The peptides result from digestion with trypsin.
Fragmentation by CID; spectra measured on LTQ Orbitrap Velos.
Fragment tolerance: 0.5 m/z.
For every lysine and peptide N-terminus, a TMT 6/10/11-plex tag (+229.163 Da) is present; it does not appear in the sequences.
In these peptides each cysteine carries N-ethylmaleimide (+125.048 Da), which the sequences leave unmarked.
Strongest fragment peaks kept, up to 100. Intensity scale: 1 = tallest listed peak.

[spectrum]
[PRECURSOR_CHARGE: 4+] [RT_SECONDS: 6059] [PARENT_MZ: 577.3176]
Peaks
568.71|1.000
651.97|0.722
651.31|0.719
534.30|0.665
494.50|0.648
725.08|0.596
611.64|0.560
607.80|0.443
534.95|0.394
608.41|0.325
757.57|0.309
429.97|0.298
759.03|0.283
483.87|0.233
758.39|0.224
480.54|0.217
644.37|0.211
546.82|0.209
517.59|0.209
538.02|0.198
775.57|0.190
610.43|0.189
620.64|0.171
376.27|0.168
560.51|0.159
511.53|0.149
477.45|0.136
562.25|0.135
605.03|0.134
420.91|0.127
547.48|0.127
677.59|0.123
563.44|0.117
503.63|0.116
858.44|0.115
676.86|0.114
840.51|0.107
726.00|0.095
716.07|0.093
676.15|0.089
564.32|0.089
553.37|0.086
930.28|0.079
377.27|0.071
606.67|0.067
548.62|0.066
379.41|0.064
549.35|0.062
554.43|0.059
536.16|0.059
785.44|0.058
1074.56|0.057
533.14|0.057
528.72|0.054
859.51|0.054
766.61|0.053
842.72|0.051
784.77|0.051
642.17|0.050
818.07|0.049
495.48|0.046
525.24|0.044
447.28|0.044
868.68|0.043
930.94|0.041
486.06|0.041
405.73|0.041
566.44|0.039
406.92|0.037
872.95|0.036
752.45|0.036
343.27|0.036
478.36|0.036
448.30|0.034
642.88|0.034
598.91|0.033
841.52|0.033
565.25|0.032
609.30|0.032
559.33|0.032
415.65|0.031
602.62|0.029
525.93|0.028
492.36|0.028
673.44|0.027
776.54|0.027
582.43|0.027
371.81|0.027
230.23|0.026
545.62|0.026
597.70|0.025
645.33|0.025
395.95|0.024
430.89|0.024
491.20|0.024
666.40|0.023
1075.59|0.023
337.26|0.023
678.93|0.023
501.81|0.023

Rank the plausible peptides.
LPLGFTFSFPCHQTK
Match confidence: 0.99

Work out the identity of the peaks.
651.31: y(8)++; 534.30: y(6)++; 494.50: b(7)-H2O++; 725.08: y(9)++; 611.64: b(9)-H2O++; 607.80: y(7)++; 757.57: b(5); 429.97: b(6)++; 483.87: y(9)+++; 546.82: b(8)++; 517.59: y(10)+++; 538.02: b(8)-H2O++; 775.57: y(10)++; 610.43: b(4); 620.64: b(9)++; 376.27: y(1); 477.45: y(2); 503.63: b(7)++; 858.44: b(6); 840.51: b(6)-H2O or y(11)-NH3++; 716.07: y(9)-H2O++; 553.37: b(3); 859.51: b(6) iso1; 343.27: b(1); 478.36: y(2) iso1

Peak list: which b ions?
b1, b3, b4, b5, b6, b7, b8 and b9.